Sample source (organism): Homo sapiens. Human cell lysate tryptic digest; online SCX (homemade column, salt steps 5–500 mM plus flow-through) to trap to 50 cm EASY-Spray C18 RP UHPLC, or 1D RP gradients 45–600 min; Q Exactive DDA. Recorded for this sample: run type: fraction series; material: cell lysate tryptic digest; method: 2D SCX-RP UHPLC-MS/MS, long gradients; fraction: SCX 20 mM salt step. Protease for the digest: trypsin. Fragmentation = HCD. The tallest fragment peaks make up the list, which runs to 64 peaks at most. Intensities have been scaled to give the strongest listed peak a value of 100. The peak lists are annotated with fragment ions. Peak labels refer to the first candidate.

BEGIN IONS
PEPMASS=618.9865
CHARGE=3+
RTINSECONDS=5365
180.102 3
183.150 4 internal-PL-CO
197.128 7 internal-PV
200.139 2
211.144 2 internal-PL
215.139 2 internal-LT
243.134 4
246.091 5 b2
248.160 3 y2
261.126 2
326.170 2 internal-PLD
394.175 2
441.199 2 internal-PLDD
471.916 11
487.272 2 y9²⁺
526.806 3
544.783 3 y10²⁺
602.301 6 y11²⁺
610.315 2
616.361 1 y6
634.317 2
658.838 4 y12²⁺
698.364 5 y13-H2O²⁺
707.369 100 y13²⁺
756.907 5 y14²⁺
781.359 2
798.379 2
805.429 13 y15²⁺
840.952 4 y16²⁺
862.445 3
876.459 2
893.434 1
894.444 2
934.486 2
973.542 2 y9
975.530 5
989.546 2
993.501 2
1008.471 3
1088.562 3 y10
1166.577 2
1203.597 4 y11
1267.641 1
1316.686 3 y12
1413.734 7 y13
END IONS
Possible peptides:
- (carb)-MAPVPLDDSNRPASLTK, probability 0.99
Formula: C78H131N23O27S | Matched intensity: 77% | Bond coverage: 10 of 16 | Taxon: Homo sapiens | Order taken from the database: S9-R11, P12-L15, T16-K17